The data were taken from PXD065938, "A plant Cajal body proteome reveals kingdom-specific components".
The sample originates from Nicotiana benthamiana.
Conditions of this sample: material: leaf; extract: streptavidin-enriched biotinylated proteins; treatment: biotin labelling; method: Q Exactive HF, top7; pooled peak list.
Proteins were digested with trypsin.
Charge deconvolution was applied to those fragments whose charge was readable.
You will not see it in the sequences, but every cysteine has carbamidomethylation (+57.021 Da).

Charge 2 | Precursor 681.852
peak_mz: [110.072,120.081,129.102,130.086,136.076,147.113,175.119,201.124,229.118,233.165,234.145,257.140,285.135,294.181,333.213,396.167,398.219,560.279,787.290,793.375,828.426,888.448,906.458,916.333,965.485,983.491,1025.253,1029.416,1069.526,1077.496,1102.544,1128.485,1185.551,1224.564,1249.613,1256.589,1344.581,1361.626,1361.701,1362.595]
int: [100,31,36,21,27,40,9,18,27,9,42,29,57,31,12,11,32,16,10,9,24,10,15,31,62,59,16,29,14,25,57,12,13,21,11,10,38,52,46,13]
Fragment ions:
110.072: imm. H
120.081: imm. F
129.102: y1-H2O
130.086: y1-NH3
136.076: imm. Y
147.113: y1
201.124: int SL
233.165: a2
257.140: int FH-CO
285.135: int FH
294.181: y2
398.219: b3
793.375: b7
828.426: y7
888.448: b8-H2O
906.458: b8
965.485: y8
1069.526: b9
1102.544: y9
1249.613: y10
Potential peptides:
  IFHHNGSLYFK, near certain, 99%
Theoretical neutral mass: 1361.6881 Da; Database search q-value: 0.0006; Measured neutral mass: 1361.689 Da; Residues whose order the peaks leave open: N5-S7